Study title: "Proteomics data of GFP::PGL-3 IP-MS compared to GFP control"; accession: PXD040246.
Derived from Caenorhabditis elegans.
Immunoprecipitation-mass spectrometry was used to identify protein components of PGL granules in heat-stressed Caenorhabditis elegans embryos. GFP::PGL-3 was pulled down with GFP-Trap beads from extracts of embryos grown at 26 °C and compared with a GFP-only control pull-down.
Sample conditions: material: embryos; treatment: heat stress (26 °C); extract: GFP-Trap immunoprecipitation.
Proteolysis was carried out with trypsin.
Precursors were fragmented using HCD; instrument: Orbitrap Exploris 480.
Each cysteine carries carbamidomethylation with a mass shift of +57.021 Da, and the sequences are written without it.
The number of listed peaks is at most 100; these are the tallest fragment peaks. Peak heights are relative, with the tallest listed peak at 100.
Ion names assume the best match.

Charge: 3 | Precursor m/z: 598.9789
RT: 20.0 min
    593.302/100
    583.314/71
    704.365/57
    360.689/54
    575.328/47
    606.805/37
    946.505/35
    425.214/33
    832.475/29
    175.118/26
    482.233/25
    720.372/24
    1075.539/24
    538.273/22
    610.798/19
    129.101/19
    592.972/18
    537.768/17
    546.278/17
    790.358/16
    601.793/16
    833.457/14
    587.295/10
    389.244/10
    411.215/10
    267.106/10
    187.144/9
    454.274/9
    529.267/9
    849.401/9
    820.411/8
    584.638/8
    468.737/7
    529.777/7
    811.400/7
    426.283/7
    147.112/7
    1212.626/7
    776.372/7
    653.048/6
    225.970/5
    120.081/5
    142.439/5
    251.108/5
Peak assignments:
mz,ion
175.118,y1
389.244,y3
575.328,y4
704.365,y5
946.505,y7
1075.539,y8
538.273,y8++
606.805,y9++
454.274,b4
583.314,b5
720.372,b6
360.689,b6++
849.401,b7
425.214,b7++
482.233,b8++
546.278,b9++
610.798,b10++
529.267,y8-H2O++
811.400,y13-NH3++
537.768,b9-NH3++
601.793,b10-H2O++
592.972,parent-H2O+++
593.302,parent-NH3+++
267.106,internal-EH
Top hit: RSPIEHENKEWTLR
Match confidence: 99%
Mods: none
Monoisotopic mass: 1793.9173 Da
Matched intensity: 79%
Cleavages seen: 9 of 13
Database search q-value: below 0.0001
Protein's organism: Caenorhabditis elegans